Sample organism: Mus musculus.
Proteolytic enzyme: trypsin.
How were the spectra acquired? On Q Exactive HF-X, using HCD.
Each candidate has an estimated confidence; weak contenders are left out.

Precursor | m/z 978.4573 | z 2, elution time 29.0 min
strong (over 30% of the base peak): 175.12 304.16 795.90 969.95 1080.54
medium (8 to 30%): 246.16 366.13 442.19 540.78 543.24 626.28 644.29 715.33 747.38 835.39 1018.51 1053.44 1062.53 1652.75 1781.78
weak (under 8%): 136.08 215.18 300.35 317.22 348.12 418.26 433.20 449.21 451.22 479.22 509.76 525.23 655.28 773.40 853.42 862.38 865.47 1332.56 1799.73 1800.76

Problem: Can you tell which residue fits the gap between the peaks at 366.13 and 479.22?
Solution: It works out to 113.09, which fits leucine or isoleucine (L/I) (residue mass 113.08).

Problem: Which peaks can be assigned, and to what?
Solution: 175.12 is y1 +R, 304.16 is y2 +E, 433.20 is y3 +E, 747.38 is y5 +WK, 1018.51 is y7 +DR, 509.76 is y7++, 795.90 is y12++, 853.42 is y13++ +D, 366.13 is b3 +YSD, 479.22 is b4 +I, 1053.44 is b9, 1652.75 is b13, 1781.78 is b14 +E, 1332.56 is y10-NH3, 348.12 is b3-H2O, 451.22 is a4, 969.95 is p-NH3++, 136.08 is Y immonium

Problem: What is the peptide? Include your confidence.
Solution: YSDIKSEDDRWKEER
Confidence: very strong, 99%

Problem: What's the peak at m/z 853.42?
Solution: m/z 853.42: y13++, the last 13 residues (DIKSEDDRWKEER), charge 2+.

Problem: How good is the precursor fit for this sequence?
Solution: Calc. m/z 978.4583, error -1.0 ppm.

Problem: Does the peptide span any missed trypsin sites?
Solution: 3 altogether: after K5, R10 and K12.